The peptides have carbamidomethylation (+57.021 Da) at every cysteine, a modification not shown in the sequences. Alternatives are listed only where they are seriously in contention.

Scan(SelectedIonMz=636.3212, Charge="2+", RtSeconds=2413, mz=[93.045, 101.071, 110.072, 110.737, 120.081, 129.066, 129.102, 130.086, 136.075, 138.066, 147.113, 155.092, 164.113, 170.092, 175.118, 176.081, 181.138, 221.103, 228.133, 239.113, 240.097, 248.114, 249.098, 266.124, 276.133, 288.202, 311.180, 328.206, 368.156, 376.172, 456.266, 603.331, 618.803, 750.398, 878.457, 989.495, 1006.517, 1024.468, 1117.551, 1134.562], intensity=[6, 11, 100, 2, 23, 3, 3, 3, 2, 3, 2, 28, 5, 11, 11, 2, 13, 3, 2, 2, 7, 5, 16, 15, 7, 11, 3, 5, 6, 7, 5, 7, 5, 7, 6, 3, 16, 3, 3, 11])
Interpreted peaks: 101.071 Q immonium; 110.072 H immonium; 120.081 F immonium; 164.113 y1-NH3; 181.138 y1; 248.114 b2-H2O; 249.098 b2-NH3; 266.124 b2; 276.133 int(QF); 311.180 y2-NH3; 328.206 y2; 376.172 b3-H2O; 456.266 y3; 603.331 y4; 750.398 y5; 878.457 y6; 989.495 y7-NH3; 1006.517 y7; 1117.551 y8-NH3
Candidate sequences: {"HQQQFFQFR(+6)": 0.99}
Mods: a heavy SILAC label on R9; Elemental formula: C53[13C]6H80N18O14; Calculated monoisotopic mass: 1270.6303 Da; Precursor error: -1.9 ppm; Share of listed intensity explained: 67%; Bond coverage: 7 of 8; Protein match: Beta-galactosidase (lacZ, P00722); Residues: 623-631; Taxon: Escherichia coli; Order taken from the database: H1-Q2

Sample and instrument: The sample comes from Homo sapiens. Sample conditions: material: skin, forearm (sun-exposed). The peptides come from proteins digested with trypsin. The mass spectrometer used for acquisition was LTQ Orbitrap Velos.